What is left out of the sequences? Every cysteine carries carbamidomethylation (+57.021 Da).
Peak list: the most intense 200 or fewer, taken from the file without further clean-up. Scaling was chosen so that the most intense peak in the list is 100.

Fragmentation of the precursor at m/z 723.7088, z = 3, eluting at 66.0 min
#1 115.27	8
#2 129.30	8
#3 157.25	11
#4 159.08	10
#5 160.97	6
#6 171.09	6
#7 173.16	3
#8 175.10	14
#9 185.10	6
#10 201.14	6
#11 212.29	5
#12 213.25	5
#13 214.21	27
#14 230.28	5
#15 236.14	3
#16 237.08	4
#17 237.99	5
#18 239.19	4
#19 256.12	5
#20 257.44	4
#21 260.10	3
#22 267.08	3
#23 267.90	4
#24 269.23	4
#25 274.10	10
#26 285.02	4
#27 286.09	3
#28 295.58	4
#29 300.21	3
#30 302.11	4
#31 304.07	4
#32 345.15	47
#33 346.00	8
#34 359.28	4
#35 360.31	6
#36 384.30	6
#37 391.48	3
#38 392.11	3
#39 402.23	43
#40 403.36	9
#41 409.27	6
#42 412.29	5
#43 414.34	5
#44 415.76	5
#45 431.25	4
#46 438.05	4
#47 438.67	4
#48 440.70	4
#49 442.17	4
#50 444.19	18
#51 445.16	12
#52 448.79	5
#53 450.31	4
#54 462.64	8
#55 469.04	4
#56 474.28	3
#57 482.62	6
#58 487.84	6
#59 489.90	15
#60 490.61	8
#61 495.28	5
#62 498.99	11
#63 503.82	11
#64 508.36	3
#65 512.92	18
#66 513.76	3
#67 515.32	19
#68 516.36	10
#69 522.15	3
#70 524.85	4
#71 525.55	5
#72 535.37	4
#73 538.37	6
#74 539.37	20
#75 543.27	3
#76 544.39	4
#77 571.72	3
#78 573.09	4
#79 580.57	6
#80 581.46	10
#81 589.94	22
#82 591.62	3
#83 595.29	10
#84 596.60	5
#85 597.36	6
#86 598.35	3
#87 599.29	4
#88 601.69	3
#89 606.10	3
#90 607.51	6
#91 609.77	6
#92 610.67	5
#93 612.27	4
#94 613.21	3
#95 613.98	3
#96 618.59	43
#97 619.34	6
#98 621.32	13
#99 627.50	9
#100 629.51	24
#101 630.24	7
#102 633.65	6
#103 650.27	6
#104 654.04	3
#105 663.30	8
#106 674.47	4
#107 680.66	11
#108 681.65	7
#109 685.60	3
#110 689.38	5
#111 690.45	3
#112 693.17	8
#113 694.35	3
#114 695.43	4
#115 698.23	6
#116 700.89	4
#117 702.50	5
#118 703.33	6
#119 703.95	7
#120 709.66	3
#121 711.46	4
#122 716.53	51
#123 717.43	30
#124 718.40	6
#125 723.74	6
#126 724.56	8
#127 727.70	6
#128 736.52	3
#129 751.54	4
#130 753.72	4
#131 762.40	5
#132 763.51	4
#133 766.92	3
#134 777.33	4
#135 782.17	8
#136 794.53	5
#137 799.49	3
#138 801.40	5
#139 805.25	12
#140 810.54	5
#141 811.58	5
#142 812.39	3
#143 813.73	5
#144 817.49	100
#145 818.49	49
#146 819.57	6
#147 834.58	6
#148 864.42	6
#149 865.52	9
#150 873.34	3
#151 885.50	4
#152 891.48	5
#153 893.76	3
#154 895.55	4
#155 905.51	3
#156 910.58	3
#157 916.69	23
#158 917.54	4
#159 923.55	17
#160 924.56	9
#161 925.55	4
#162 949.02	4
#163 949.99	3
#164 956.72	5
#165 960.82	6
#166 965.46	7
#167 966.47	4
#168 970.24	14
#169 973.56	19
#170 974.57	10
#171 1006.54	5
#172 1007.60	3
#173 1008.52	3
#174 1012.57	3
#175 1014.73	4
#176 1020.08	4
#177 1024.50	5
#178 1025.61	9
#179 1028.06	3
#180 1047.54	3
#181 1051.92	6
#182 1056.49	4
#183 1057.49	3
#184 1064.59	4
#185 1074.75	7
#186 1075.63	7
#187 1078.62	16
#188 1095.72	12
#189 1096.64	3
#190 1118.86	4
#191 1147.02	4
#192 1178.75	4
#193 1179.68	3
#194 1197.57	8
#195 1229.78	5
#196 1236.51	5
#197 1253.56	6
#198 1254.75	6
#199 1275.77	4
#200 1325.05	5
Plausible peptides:
- [+43.0058]-AVMVVHNETATGVTSNIGAVR [80%]
- something else [20%]
Precursor neutral mass: 2168.105 Da
Annotation:
  115.27 b1
  157.25 y1-H2O
  175.10 y1
  214.21 b2
  274.10 y2
  345.15 y3 or b3
  402.23 y4
  403.36 y4 iso1
  444.19 b4
  462.64 b8++
  512.92 b9++
  515.32 y5
  539.37 b10-H2O++
  589.94 b11-H2O++
  618.59 b12-H2O++
  627.50 b12++
  629.51 y6
  716.53 y7
  717.43 y7 iso1
  817.49 y8
  818.49 y8 iso1
  916.69 y9
  917.54 y9 iso1
  923.55 b8
  924.56 b8 iso1
  973.56 y10
  974.57 y10 iso1
  1024.50 b9
  1095.72 b10
  1096.64 b10 iso1
  1253.56 b12

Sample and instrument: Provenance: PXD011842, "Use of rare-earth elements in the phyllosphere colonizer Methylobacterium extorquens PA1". Derived from Methylorubrum extorquens PA1. The protease here was trypsin. Recorded with HCD fragmentation (instrument: Orbitrap Fusion). Fragment tolerance: 0.5 m/z.